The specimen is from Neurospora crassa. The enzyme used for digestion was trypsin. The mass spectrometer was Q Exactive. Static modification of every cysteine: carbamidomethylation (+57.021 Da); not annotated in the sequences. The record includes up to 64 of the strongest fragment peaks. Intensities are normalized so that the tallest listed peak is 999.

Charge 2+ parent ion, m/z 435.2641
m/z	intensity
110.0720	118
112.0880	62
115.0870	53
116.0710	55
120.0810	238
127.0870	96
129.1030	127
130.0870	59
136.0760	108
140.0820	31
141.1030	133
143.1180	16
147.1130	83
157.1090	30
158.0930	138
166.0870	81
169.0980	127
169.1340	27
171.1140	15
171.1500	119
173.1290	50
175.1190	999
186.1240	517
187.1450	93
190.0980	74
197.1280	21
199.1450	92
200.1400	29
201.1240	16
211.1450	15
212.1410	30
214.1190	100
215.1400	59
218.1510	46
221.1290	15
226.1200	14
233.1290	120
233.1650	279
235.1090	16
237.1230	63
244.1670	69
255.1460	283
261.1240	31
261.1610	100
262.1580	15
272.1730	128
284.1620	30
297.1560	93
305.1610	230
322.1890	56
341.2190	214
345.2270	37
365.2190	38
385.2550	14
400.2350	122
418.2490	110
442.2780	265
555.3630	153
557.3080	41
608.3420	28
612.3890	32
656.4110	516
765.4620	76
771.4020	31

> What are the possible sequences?
NVTLGIPR
Estimated probability: 99%

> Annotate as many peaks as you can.
y1 175.1190
y2 272.1730
y3 385.2550
y4 442.2780
y5 555.3630
y6 656.4110
b2 214.1190
y1-H2O 157.1090
y1-NH3 158.0930
y2-NH3 255.1460
b3-H2O 297.1560
a2 186.1240
int(LG-CO) 143.1180
int(LG) 171.1140
int(VT-CO) 173.1290
int(TL-CO) 187.1450
int(TL-H2O) 197.1280
int(VT) 201.1240
int(IP) 211.1450
int(TL) 215.1400
Imm-R-NH3 112.0880

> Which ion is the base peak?
The ion observed at m/z 175.1190 is y1. It represents the last residue (R), charge 1+.